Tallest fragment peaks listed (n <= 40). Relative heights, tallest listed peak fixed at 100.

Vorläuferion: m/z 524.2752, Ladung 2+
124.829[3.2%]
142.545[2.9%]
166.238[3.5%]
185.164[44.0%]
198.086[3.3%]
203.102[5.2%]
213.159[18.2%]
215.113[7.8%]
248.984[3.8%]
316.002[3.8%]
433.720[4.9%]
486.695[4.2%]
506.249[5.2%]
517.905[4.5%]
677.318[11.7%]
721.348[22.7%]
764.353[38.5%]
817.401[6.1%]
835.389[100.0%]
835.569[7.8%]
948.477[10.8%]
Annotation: 185.16 is a2, 203.10 is internal TT, 213.16 is b2, 506.25 is y4, 677.32 is y6, 764.35 is y7, 835.39 is y8, 948.48 is y9
Candidates, best first: {"VLASGNTTER": "firm"}
Elemental formula: C42H74N14O17 | Theoretical neutral mass: 1046.5356 Da | Bond coverage: 5 of 9 | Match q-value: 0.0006 | Measured neutral mass: 1046.536 Da

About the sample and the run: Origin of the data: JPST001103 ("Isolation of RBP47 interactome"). The sample analysed here came from Arabidopsis thaliana. Cleavage enzyme: trypsin. The data come from LTQ Orbitrap.